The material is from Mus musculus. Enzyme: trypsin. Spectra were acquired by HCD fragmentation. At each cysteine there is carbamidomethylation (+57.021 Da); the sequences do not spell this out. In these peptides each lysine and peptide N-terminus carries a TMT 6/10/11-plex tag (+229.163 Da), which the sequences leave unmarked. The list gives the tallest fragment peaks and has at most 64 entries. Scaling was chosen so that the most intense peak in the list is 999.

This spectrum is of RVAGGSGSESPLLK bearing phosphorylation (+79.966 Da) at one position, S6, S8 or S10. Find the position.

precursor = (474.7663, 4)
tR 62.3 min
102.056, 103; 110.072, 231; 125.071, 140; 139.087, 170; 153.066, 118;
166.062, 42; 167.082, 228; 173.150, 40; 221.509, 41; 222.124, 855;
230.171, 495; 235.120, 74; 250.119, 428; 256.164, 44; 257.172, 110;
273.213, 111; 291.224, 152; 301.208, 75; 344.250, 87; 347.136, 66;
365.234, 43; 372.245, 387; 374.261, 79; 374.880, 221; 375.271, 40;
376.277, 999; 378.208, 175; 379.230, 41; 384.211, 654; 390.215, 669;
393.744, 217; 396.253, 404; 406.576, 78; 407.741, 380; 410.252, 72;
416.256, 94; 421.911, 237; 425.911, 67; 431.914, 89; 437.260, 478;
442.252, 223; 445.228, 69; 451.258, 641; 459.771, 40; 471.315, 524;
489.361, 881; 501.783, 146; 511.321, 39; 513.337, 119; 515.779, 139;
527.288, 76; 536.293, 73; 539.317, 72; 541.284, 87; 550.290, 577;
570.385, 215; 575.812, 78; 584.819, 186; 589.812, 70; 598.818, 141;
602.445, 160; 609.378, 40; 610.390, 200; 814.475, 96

The peptide is RVAGGSGSES[Phospho]PLLK, with the modification on S10. The site that agrees with b8^2 at 451.258 and b9^2 at 515.779 is S10 and not S8. Ion(s) b7^2 at 407.741, b8^2 at 451.258 and b9^2 at 515.779: match for S10, no match for S6.

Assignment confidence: 98%
Fragment annotation:
| m/z | ion |
|---|---|
| 102.056 | imm(E) |
| 230.171 | tag ion |
| 376.277 | y1 |
| 379.230 | b6^2 |
| 407.741 | b7^2 |
| 442.252 | b8-H2O^2 |
| 451.258 | b8^2 |
| 489.361 | y2 |
| 515.779 | b9^2 |
| 550.290 | b10-H3PO4^2 |
| 598.818 | b11-H3PO4^2 |
| 602.445 | y3 |
| 814.475 | b7 |